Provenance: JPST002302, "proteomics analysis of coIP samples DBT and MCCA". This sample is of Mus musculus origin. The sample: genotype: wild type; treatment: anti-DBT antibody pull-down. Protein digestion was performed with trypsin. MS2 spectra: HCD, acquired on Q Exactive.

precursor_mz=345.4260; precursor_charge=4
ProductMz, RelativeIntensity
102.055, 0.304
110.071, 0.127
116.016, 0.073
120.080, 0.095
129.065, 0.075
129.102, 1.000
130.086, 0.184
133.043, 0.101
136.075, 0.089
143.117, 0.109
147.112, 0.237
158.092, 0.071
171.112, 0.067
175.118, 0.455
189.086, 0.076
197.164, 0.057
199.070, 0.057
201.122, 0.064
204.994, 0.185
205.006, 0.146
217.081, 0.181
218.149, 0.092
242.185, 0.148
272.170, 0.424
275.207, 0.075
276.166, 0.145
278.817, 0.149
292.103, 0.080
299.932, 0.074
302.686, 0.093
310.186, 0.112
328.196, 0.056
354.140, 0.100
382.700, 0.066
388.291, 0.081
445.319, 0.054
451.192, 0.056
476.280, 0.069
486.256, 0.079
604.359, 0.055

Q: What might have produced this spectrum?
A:
#1 KLEDEC[+57.0215]SELKK (0.99)

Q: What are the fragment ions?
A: [(147.112, "y1"), (275.207, "y2"), (388.291, "y3"), (604.359, "y5"), (302.686, "y5 2+"), (382.700, "y6 2+"), (242.185, "b2"), (486.256, "b4"), (129.102, "y1-H2O"), (130.086, "y1-NH3"), (102.055, "immonium E"), (133.043, "immonium C(cam)")]

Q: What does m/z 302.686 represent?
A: m/z 302.686, ion y5 2+, the last 5 residues (SELKK), charge 2+.